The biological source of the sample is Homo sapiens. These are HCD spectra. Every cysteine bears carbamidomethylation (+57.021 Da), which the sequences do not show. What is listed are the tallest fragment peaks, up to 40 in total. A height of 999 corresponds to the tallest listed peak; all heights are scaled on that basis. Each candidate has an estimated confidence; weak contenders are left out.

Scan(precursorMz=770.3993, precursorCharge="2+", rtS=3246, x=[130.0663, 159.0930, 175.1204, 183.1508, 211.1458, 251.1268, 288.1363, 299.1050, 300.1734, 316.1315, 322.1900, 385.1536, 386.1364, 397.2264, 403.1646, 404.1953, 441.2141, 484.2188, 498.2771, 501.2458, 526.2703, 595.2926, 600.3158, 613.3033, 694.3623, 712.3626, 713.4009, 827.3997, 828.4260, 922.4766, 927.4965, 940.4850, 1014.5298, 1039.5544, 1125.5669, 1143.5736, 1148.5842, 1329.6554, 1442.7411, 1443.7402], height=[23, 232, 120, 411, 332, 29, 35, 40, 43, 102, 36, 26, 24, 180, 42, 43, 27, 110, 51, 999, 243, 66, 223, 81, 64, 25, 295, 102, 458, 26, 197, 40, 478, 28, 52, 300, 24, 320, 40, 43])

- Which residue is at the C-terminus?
  R, that is, arginine.

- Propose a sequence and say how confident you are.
  PLWESVDLVPGGDR, 0.99

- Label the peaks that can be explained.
  159.0930	imm. W
175.1204	y1
183.1508	a2
211.1458	b2
288.1363	internal WE-28
300.1734	internal LW
316.1315	internal WE
385.1536	internal WES-18
397.2264	b3
403.1646	internal WES
404.1953	y4
484.2188	y5-17
498.2771	a4
501.2458	y5
526.2703	b4
595.2926	b5-18
600.3158	y6
613.3033	b5
694.3623	b6-18
713.4009	y7
827.3997	b7
828.4260	y8
922.4766	b8-18
927.4965	y9
940.4850	b8
1014.5298	y10
1039.5544	b9
1125.5669	y11-18
1143.5736	y11
1329.6554	y12
1442.7411	y13
1443.7402	y13 isotope

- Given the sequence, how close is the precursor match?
  The computed m/z is 770.3937; the error is therefore +7.2 ppm.